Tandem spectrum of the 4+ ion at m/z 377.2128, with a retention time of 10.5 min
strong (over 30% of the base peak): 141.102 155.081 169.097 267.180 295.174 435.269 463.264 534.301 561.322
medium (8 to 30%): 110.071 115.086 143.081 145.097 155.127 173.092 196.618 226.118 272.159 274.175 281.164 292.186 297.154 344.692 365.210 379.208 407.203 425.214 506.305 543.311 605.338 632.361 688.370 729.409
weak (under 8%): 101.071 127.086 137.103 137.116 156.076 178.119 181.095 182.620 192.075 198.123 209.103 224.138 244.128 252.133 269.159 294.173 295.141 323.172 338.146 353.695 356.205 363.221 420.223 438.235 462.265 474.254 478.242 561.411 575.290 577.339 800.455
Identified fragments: 110.071: immonium H, 115.086: int. AA-CO, 137.116: y1-H2O, 141.102: int. AP-CO, 143.081: int. AA, 145.097: int. AT-CO, 155.081: int. AT-H2O, 155.127: y1, 169.097: int. AP, 173.092: int. AT, 196.618: b4^2, 209.103: int. AH, 224.138: b2, 226.118: int. GAP, 244.128: int. AAT, 267.180: a3, 272.159: y5-H2O^2, 274.175: y2-H2O, 281.164: y5^2, 292.186: y2, 295.174: b3, 297.154: int. GAPA, 344.692: b8-H2O^2, 353.695: b8^2, 356.205: y7-H2O^2, 363.221: y3, 365.210: y7^2, 407.203: int. PTAH, 435.269: a5, 438.235: int. PAPTA, 463.264: b5, 506.305: a6, 534.301: b6, 543.311: y5-H2O, 561.322: y5, 575.290: int. PAPTAH, 577.339: a7, 605.338: b7, 632.361: y6, 688.370: b8-H2O, 729.409: y7, 800.455: y8
Candidates:
- R(+10.01)GAPAAATAPAPTAHK(+8.01) (very strong)
Precursor mass error: -0.6 ppm; Cleavages seen: 13 of 15; Source protein: Histone H1.10 (H1-10, Q92522); Position in protein: 128-143; Precursor neutral mass: 1504.822 Da

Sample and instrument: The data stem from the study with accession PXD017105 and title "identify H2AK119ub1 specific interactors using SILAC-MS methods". Sample: Homo sapiens. Experimental condition: strain: HEK293T; material: nuclear extract pull-down; extract: mononucleosome pull-down, in-gel digest; bait: H2AK119ub1 mononucleosome and unmodified H2A mononucleosome mixed. The peptides come from proteins digested with trypsin. Which instrument and fragmentation? Q Exactive and HCD.